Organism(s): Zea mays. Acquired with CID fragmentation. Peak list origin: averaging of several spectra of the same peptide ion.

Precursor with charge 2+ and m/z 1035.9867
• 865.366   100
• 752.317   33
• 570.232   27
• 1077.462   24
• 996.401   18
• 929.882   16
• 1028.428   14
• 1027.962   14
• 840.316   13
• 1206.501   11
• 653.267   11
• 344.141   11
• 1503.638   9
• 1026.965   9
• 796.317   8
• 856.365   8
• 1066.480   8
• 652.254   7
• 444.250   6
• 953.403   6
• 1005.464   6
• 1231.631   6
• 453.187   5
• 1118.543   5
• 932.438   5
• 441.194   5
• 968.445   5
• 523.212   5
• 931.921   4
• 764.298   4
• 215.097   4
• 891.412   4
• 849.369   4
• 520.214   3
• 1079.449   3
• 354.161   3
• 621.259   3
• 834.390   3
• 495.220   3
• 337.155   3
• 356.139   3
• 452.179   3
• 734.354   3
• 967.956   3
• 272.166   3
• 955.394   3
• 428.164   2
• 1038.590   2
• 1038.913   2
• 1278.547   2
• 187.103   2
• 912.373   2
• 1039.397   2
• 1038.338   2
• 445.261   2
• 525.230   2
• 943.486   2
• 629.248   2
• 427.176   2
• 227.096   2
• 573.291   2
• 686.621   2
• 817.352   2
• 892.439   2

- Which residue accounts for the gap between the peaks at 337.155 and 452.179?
  Subtraction gives 115.024, which matches the residue mass of aspartate (D) (115.027).

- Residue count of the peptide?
  Its length is 19 residues.

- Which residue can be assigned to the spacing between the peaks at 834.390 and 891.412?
  The gap is 57.022, which matches glycine (G), residue mass 57.021.

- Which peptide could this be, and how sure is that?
  HAQDAEGMLINGNFETAPR
Probability correct: 0.99
Alternatives: none close

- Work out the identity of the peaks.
  272.166  y2
444.250  y4
573.291  y5
834.390  y7
891.412  y8
1005.464  y9
1118.543  y10
1231.631  y11
931.921  y17²⁺
337.155  b3
452.179  b4
523.212  b5
652.254  b6
840.316  b8
953.403  b9
1066.480  b10
817.352  y7-NH3
525.230  b10-NH3²⁺
856.365  b16-NH3²⁺
495.220  a5
1026.965  precursor-H2O²⁺
445.261  y4 iso1
932.438  y17²⁺ iso1

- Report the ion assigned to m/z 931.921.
  m/z 931.921 represents y17²⁺, namely the last 17 residues (QDAEGMLINGNFETAPR), charge 2+.